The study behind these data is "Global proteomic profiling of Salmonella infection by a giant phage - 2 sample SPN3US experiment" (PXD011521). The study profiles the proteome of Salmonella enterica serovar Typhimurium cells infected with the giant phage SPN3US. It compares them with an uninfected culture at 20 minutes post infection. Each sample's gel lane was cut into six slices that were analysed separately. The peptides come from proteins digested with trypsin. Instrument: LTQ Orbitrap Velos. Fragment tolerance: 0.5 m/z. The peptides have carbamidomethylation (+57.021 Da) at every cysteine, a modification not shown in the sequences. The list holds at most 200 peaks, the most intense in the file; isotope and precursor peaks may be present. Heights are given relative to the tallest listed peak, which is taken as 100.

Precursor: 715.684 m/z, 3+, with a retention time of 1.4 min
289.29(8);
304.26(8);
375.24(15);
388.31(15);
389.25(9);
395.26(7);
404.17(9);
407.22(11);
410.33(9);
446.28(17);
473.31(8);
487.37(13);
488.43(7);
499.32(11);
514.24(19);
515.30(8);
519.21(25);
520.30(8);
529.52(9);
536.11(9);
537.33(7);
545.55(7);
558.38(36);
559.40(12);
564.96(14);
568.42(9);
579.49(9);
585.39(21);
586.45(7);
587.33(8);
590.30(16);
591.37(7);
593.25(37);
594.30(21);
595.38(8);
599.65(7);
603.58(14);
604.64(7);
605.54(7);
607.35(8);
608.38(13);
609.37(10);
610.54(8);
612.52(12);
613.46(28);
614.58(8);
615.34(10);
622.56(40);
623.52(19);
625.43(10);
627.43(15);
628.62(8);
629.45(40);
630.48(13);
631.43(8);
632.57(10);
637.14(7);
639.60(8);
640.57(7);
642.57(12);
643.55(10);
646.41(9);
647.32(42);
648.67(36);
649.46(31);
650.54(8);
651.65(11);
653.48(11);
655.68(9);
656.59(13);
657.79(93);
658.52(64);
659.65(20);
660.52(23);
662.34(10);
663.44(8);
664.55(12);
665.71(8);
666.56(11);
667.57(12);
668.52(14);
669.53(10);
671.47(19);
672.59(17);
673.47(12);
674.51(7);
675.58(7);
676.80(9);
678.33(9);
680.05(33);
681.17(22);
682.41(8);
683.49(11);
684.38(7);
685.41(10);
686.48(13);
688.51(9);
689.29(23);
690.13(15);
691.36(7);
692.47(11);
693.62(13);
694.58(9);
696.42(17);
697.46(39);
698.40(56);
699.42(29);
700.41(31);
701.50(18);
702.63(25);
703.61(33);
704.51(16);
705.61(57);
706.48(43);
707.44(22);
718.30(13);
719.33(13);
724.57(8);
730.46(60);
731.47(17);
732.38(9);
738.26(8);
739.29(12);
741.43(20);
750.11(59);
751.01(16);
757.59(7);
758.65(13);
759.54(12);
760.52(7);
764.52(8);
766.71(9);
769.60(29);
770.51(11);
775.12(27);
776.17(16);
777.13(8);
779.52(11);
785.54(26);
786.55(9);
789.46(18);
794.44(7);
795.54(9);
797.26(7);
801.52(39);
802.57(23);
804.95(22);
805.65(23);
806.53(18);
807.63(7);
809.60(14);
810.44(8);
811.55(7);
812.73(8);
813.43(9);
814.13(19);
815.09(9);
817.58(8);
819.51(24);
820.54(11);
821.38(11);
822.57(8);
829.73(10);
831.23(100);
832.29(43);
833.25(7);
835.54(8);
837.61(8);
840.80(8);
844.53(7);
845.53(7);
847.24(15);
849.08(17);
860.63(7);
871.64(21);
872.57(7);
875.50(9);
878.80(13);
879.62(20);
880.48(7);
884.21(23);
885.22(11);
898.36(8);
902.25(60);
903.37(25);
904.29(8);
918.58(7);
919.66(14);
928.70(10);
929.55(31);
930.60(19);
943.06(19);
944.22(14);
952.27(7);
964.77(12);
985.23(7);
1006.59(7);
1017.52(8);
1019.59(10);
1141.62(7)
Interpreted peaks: 289.29 y(3); 388.31 y(4); 487.37 y(5); 558.38 y(6); 629.45 y(7); 730.46 y(8); 801.52 y(9); 929.55 y(10); 529.52 y(11)^2; 564.96 y(12)^2; 622.56 y(13)^2; 657.79 y(14)^2; 750.11 y(16)^2; 814.13 y(17)^2; 871.64 y(18)^2; 404.17 b(3); 519.21 b(4); 647.32 b(5); 718.30 b(6); 831.23 b(7); 794.44 b(15)^2; 879.62 b(17)^2; 559.40 y(6) iso1; 630.48 y(7) iso1; 731.47 y(8) iso1; 802.57 y(9) iso1; 832.29 b(7) iso1; 930.60 y(10) iso1
Hits:
#1 [-17.0265]-QEYDQALADAQQATAAVVAAK (99%)
PTMs: cyclisation to pyroglutamate on the N-terminus
Chemical formula: C92H145N25O34
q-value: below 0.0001
Measured neutral mass: 2144.030 Da
Order not fixed by the main ion series: Q1-Y3, A19-K21